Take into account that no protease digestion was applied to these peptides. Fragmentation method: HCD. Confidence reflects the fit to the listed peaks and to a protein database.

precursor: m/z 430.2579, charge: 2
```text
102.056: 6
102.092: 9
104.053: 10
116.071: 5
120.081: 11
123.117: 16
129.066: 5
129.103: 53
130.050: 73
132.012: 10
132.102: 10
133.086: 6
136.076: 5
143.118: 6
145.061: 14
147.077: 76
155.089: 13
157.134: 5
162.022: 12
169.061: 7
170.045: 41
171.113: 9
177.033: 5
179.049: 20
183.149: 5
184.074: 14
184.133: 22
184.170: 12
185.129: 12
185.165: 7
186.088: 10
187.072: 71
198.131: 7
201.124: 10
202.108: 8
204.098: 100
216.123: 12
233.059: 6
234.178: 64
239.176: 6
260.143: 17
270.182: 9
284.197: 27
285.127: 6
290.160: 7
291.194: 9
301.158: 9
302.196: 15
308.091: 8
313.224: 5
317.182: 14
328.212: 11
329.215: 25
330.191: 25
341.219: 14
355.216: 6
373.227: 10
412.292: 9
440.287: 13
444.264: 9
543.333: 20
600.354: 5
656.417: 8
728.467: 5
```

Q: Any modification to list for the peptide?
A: No, none.

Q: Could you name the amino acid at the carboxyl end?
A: Glutamine (Q)

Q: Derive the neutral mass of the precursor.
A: Taking the proton mass 1.00728 off the m/z and then multiplying by 2 gives 858.501 Da.

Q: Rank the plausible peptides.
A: MKIAVIGQ
Match probability: 99%

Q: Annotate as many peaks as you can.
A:
204.098: y2
147.077: y1
130.050: y1-NH3
187.072: y2-NH3
284.197: int(IAV)
543.333: b5
260.143: b2
317.182: y3
341.219: int(AVIG)
186.088: y2-H2O
373.227: b3
104.053: M immonium
412.292: int(KIAV)
444.264: b4
270.182: int(VIG)
656.417: b6
355.216: b3-H2O
728.467: y7
129.066: y1-H2O
313.224: int(KIA)

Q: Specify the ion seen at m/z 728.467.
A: You are looking at y7 at m/z 728.467, which corresponds to the last 7 residues (KIAVIGQ), charge 1+.

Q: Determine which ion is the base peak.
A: Ion: y2. m/z: 204.098. Corresponds to the last 2 residues (GQ), charge 1+.

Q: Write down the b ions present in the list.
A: b2, b3, b4, b5 and b6.